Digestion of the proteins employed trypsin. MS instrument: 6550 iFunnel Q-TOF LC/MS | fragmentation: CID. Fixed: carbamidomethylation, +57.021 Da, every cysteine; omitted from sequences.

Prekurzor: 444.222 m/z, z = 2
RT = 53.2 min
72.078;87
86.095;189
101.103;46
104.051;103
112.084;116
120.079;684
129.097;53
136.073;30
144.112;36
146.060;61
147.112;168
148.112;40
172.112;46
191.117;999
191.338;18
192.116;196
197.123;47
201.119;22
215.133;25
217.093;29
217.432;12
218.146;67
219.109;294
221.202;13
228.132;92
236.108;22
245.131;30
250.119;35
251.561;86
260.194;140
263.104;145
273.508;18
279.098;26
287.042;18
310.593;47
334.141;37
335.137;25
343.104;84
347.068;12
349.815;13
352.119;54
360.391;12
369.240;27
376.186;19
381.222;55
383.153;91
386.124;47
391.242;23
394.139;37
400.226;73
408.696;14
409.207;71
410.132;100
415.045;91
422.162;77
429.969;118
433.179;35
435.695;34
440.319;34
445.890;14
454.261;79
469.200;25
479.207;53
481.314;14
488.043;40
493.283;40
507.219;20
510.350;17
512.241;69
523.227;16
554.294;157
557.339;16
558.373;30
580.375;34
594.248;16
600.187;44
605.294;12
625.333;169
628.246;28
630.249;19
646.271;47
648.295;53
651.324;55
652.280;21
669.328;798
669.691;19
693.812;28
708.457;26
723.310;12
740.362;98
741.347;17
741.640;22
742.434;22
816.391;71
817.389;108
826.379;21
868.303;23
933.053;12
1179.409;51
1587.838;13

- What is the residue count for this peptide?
  Peptide length = 7 residues.

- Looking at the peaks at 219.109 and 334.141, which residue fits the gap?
  The distance between the peaks is 115.032, which fits the residue mass of aspartate (D), 115.027.

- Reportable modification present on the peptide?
  No, nothing to report.

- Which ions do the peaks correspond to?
  147.112,y1+
260.194,y2+
391.242,y3+
554.294,y4+
669.328,y5+
816.391,y6+
408.696,y6++
219.109,b2+
334.141,b3+
628.246,b5+
651.324,y5-H2O+
723.310,b6-H2O+
191.117,a2+
245.131,int. ML
263.104,int. FD
279.098,int. DY
86.095,L/I immonium
104.051,M immonium
120.079,F immonium
136.073,Y immonium

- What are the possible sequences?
  AFDYMLK (secure)

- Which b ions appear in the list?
  b2, b3 and b5.

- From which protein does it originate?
  Alcohol dehydrogenase 1 (L484_000865, W9SL73, Morus notabilis), residues 389 to 395 (not unique: other genes encoding it, 1).

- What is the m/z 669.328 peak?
  m/z 669.328 is y5+: the last 5 residues (DYMLK), charge 1+.